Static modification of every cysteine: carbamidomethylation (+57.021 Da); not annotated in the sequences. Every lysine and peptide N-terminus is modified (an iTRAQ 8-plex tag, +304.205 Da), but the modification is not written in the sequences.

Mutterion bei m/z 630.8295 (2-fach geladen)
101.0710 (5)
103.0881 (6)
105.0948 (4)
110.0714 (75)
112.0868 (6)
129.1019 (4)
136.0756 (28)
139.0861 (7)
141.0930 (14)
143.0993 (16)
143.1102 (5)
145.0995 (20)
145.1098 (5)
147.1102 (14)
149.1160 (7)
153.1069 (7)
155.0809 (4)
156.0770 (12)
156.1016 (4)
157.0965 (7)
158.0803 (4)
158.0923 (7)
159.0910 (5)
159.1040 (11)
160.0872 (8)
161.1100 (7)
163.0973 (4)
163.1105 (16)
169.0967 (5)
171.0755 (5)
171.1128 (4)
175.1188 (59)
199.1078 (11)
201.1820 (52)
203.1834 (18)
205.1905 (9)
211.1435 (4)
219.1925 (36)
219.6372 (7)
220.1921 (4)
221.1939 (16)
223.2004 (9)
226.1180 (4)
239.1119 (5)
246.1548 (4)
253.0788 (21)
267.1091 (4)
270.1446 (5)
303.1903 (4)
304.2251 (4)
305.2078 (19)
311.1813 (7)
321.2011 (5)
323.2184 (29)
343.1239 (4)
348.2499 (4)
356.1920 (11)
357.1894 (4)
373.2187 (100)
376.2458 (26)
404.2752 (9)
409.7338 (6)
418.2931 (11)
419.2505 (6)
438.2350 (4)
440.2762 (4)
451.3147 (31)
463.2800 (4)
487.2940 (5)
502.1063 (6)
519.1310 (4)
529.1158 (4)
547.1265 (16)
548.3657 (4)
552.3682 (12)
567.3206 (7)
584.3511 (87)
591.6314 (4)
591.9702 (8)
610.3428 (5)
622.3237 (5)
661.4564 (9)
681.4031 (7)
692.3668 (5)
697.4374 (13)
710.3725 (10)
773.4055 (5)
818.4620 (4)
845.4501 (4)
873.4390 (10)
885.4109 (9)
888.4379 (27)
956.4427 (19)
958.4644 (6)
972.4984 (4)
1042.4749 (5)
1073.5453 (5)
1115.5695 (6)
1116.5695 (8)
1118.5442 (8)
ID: ASFYDPTR (90%)
Modifications: only the fixed ones
Elemental formula: C50[13C]7H85N14[15N]O17
Mass error: -0.7 ppm
Matched intensity: 24%
Backbone bonds with an ion: 6 of 7
Species: Penaeus vannamei
Marked peaks: y3+ 373.2187 | y1+ 175.1188 | imm(Y) 136.0756 | b5+ 888.4379 | b1+ 376.2458 | y3-NH3+ 356.1920 | y7+ 885.4109 | y1-NH3+ 158.0923 | imm(R-NH3) 112.0868 | b3+ 610.3428 | precursor-NH3++ 622.3237 | b4+ 773.4055 | a1+ 348.2499 | b2+ 463.2800

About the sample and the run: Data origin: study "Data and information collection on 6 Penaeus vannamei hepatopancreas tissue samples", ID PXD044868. Sample organism: Penaeus vannamei. Sample conditions: material: hepatopancreas; treatment: white spot syndrome virus infection; time: 12 h post infection. Digestion: trypsin. Instrument | Q Exactive HF.